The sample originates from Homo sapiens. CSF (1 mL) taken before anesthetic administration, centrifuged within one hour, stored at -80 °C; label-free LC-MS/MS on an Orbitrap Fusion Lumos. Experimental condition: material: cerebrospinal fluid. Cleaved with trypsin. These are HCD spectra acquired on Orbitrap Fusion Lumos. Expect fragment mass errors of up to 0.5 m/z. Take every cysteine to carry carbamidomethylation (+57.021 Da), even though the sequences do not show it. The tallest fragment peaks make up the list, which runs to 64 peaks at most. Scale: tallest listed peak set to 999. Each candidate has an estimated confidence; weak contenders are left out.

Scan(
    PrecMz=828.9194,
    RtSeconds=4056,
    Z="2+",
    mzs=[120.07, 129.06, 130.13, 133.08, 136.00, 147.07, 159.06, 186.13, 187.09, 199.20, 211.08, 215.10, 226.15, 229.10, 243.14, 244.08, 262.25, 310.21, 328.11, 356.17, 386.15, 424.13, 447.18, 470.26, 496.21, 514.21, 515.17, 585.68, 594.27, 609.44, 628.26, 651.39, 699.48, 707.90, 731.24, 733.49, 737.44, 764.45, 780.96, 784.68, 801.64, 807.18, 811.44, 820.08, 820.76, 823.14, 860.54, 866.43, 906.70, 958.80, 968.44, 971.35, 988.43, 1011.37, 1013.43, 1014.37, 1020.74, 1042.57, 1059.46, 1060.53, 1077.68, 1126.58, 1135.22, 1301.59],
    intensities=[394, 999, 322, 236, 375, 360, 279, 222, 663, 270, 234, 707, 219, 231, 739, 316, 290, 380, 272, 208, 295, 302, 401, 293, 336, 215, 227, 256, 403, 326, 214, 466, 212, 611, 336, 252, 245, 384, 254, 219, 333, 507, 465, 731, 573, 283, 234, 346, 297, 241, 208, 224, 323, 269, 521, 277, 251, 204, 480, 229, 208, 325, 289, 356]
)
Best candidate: ELLNQAQEHFGKDK
Estimated confidence: 99%
PTMs: none; Calculated monoisotopic mass: 1655.8267 Da; Precursor mass error: -1.5 ppm; Cleavages seen: 11 of 13; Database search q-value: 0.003; Protein's organism: Homo sapiens; Measured neutral mass: 1655.824 Da; Cleavage: one end was not made by the enzyme; Order not fixed by the main ion series: Q7-E8, G11-K12
Assignments: 120.07 immonium F, 129.06 y1-H2O, 147.07 y1, 215.10 a2, 243.14 b2, 262.25 y2, 328.11 a3, 356.17 b3, 447.18 y4, 470.26 b4, 594.27 y5, 651.39 y11²⁺ or b6-H2O, 707.90 y12²⁺, 731.24 y6, 764.45 y13²⁺, 820.08 precursor-H2O²⁺, 971.35 y8-NH3, 988.43 y8, 1059.46 y9, 1060.53 y9 iso1, 1301.59 y11